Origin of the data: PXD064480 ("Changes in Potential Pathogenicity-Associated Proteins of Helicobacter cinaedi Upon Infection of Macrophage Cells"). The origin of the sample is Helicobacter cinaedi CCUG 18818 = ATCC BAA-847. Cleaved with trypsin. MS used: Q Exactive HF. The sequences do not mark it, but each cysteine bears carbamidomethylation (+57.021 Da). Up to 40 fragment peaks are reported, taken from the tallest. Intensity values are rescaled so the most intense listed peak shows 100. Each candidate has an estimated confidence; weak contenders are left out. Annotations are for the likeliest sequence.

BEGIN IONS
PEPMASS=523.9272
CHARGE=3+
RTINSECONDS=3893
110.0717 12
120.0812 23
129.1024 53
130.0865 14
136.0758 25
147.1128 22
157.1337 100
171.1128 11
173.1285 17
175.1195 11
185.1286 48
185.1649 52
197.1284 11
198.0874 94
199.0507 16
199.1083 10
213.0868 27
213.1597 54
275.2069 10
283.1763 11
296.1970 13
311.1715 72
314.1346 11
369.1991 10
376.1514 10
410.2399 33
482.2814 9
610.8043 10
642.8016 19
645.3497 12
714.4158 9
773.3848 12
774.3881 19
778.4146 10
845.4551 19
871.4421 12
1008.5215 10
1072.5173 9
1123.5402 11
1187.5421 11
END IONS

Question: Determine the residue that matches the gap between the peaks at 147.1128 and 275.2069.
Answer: Gap of 128.0941 observed, consistent with residue mass 128.0950 for lysine (K).

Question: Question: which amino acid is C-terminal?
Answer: K, that is, lysine.

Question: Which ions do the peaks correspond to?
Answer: 147.1128 (y1 +K), 275.2069 (y2 +K), 778.4146 (y6), 1072.5173 (y8 +YM), 1187.5421 (y9 +D), 642.8016 (y10^2 +P), 185.1286 (b2 +AI), 129.1024 (y1-18), 130.0865 (y1-17), 714.4158 (y6-64), 845.4551 (y7-64), 1008.5215 (y8-64), 1123.5402 (y9-64), 610.8043 (y10-64^2), 157.1337 (a2), 314.1346 (int(TPD)), 376.1514 (int(PDY)), 136.0758 (immonium Y)

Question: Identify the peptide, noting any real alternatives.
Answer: AITPDYMM[+15.9949]NELKK (95%)
Probably co-isolated: HFNISTPEYLGHR, 3+, precursor 524.26. Ions: 175.1195 (y1), 369.1991 (y3), 482.2814 (y4), 645.3497 (y5), 774.3881 (y6), 871.4421 (y7)